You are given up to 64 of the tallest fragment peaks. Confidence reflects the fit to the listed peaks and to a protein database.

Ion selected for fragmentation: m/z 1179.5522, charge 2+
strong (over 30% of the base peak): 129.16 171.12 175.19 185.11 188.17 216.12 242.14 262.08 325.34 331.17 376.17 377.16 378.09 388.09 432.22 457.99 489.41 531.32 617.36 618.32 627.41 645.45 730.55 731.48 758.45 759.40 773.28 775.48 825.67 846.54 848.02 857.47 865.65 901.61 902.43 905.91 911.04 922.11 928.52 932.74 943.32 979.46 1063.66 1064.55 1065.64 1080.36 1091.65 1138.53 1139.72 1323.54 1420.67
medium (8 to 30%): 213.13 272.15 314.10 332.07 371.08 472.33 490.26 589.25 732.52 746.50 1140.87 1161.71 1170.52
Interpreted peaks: 175.19 is y1; 185.11 is b2; 589.25 is a6; 617.36 is b6; 775.48 is b8; 922.11 is y16++; 943.32 is y7; 1080.36 is y8; 1170.52 is precursor-H2O++; 1323.54 is y11
Candidate sequences:
1. ALMAETSAIFGGEHSAHYYFR 0.90
PTMs: none
Molecular formula: C107H152N28O31S
Precursor mass error: -0.0 ppm
Explained intensity: 16%
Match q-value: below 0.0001
Protein: Phosphomannomutase/phosphoglucomutase (MSMEG_1834, A0QTG6)
Taxon: Mycolicibacterium smegmatis
Observed mass: 2357.090 Da

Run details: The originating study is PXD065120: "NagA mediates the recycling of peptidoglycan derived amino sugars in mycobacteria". Biological source: Mycolicibacterium smegmatis. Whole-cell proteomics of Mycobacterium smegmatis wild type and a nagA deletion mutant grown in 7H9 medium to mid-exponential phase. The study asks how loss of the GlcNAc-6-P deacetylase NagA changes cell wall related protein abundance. The sample: material: whole cells; medium: Middlebrook 7H9; time: mid-exponential phase (OD600 0.8); genotype: wild type. The proteins had been digested by trypsin. The instrument was Orbitrap Fusion. Fragment tolerance: 0.5 m/z.